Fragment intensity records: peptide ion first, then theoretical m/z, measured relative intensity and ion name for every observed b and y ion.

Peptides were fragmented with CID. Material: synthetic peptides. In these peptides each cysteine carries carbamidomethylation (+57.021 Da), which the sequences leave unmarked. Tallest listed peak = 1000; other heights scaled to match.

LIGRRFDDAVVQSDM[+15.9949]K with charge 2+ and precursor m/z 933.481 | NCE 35
```
294.148	19 (y2),
440.298	9 (b4),
487.264	40 (b8^2),
496.207	19 (y4),
522.783	2 (b9^2),
562.250	4 (y10^2),
572.317	6 (b10^2),
596.399	32 (b5),
624.266	14 (y5),
723.334	22 (y6),
743.468	13 (b6),
791.886	5 (y13^2),
820.396	26 (y14^2),
822.403	10 (y7),
858.494	321 (b7),
860.428	294 (b15^2),
893.440	1000 (y8),
973.521	298 (b8),
1008.467	163 (y9),
1044.558	9 (b9),
1123.494	6 (y10),
1143.627	14 (b10),
1242.695	12 (b11),
1270.562	3 (y11),
1370.754	4 (b12),
1426.663	6 (y12),
1457.786	1 (b13),
1572.813	8 (b14)
```

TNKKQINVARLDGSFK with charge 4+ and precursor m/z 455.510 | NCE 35
```
147.113	47 (y1),
158.101	2 (b4^3),
191.110	3 (y3^2),
216.098	67 (b2),
236.648	6 (b4^2),
238.482	7 (b6^3),
274.820	16 (y7^3),
277.134	6 (y5^2),
294.181	21 (y2),
298.500	12 (y8^3),
300.677	22 (b5^2),
309.519	27 (b8^3),
331.522	21 (y9^3),
333.198	8 (b9^3),
344.193	25 (b3),
357.219	47 (b6^2),
369.537	25 (y10^3),
381.213	15 (y3),
385.232	34 (b10^3),
407.231	65 (y11^3),
411.727	46 (y7^2),
414.240	43 (b7^2),
422.926	44 (b11^3),
438.235	254 (y4),
447.246	1000 (y8^2),
449.917	21 (y12^3),
461.269	85 (b12^3),
463.775	33 (b8^2),
472.288	39 (b4),
480.276	32 (b13^3),
492.616	266 (y13^3),
496.780	385 (y9^2),
499.293	49 (b9^2),
509.286	101 (b14^3),
535.314	943 (y14^3),
553.801	382 (y10^2),
558.309	210 (b15^3),
573.328	283 (y15^3),
577.344	318 (b10^2),
600.346	57 (b5),
610.343	248 (y11^2),
633.886	20 (b11^2),
666.346	143 (y6),
674.373	162 (y12^2),
691.399	12 (b12^2),
713.430	25 (b6),
719.910	15 (b13^2),
738.420	81 (y13^2),
763.426	341 (b14^2),
802.468	2 (y14^2),
822.447	4 (y7),
827.473	2 (b7),
859.489	2 (y15^2),
893.484	10 (y8),
926.542	3 (b8),
992.552	4 (y9),
997.579	1 (b9),
1153.680	1 (b10),
1219.679	1 (y11),
1347.738	1 (y12)
```

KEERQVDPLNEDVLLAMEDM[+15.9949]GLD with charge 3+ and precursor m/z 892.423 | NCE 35
```
304.150	19 (y3),
336.177	1 (b5^2),
385.711	49 (b6^2),
387.187	23 (b3),
443.225	249 (b7^2),
451.186	30 (y4),
491.751	14 (b8^2),
543.289	24 (b4),
548.293	114 (b9^2),
566.213	51 (y5),
605.315	124 (b10^2),
669.836	96 (b11^2),
671.347	41 (b5),
695.255	105 (y6),
727.350	178 (b12^2),
770.416	76 (b6),
776.884	365 (b13^2),
826.296	505 (y7),
833.426	1000 (b14^2),
885.442	82 (b7),
897.333	17 (y8),
925.486	777 (b16^2),
982.495	27 (b8),
991.007	445 (b17^2),
1010.417	287 (y9),
1055.528	147 (b18^2),
1095.579	43 (b9),
1113.041	144 (b19^2),
1123.501	179 (y10),
1145.041	35 (y20^2),
1186.559	253 (b20^2),
1209.562	39 (y21^2),
1209.622	39 (b10),
1215.070	425 (b21^2),
1222.569	54 (y11),
1271.612	100 (b22^2),
1337.596	54 (y12),
1338.665	50 (b11),
1453.692	23 (b12),
1466.639	43 (y13),
1580.682	29 (y14),
1790.819	67 (y16),
1905.846	13 (y17)
```

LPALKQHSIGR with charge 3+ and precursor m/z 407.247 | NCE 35
```
173.116	2 (y3^2),
175.119	6 (y1),
211.144	84 (b2),
216.632	3 (y4^2),
232.140	16 (y2),
262.184	5 (b5^2),
282.181	39 (b3),
285.161	27 (y5^2),
326.213	1 (b6^2),
345.224	59 (y3),
349.191	93 (y6^2),
394.742	208 (b7^2),
395.265	208 (b4),
413.238	33 (y7^2),
432.257	142 (y4),
438.259	33 (b8^2),
469.780	165 (y8^2),
494.801	4 (b9^2),
505.299	768 (y9^2),
523.311	86 (b10^2),
523.360	86 (b5),
553.825	1000 (y10^2),
569.315	25 (y5),
651.419	7 (b6),
697.374	20 (y6),
788.478	3 (b7),
825.469	4 (y7),
938.553	1 (y8)
```

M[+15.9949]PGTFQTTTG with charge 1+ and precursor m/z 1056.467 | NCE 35
```
302.117	11 (b3),
379.182	59 (y4),
403.165	129 (b4),
507.241	187 (y5),
550.233	397 (b5),
654.309	236 (y6),
678.292	901 (b6),
755.357	118 (y7),
779.339	758 (b7),
812.378	448 (y8),
880.387	848 (b8),
909.431	284 (y9),
981.435	1000 (b9)
```